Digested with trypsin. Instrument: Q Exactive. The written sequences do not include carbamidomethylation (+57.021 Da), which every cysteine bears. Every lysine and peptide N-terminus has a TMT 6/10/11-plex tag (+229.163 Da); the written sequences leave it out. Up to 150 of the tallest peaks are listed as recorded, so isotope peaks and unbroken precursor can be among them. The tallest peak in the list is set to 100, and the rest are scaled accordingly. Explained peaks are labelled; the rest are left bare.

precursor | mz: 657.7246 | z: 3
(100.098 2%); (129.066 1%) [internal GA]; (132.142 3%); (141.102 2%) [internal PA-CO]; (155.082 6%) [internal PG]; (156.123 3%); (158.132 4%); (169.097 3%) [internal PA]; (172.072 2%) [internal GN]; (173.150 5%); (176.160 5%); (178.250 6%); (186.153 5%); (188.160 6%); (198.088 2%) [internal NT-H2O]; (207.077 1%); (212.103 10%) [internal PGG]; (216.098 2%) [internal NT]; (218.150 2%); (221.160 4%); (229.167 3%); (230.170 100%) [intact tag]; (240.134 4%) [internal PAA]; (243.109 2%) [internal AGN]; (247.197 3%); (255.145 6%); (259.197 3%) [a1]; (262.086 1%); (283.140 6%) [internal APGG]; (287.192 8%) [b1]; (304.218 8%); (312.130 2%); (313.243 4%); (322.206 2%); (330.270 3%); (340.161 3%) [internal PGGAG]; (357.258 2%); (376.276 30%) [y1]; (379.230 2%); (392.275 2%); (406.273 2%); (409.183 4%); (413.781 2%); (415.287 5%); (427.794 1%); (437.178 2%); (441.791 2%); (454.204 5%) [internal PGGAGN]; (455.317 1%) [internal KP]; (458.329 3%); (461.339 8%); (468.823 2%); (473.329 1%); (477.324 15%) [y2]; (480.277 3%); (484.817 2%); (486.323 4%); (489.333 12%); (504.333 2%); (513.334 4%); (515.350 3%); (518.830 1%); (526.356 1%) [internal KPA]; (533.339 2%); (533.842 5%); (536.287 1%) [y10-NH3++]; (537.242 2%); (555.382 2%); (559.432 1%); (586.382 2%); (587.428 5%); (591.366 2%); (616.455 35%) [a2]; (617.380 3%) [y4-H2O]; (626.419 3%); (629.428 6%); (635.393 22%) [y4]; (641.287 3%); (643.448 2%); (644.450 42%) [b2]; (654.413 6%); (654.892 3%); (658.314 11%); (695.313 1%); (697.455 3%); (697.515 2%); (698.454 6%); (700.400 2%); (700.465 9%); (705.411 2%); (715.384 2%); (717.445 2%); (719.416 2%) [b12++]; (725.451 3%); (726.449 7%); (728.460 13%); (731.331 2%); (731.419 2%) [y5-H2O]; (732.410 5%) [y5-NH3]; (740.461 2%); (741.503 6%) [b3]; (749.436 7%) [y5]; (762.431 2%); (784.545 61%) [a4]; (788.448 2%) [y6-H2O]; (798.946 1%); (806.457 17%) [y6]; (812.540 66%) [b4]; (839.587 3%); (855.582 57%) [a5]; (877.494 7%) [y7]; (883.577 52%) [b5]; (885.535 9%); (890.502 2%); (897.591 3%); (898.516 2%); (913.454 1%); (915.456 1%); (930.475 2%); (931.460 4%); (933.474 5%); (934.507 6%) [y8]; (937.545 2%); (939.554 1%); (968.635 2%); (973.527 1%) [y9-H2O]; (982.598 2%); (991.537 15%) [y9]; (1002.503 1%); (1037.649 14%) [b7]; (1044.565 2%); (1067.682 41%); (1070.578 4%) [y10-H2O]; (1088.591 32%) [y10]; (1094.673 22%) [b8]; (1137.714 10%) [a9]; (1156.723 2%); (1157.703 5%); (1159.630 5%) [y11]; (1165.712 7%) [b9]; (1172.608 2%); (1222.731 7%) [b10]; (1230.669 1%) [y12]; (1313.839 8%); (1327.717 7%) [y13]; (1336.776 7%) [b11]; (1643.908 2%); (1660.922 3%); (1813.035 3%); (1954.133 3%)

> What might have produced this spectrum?
1. GKPAAPGGAGNTGTK: near certain, 99%

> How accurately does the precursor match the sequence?
m/z calculated: 657.7245. Resulting error: +0.1 ppm.

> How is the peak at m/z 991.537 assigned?
That peak, m/z 991.537, is y9: the last 9 residues (GGAGNTGTK), charge 1+.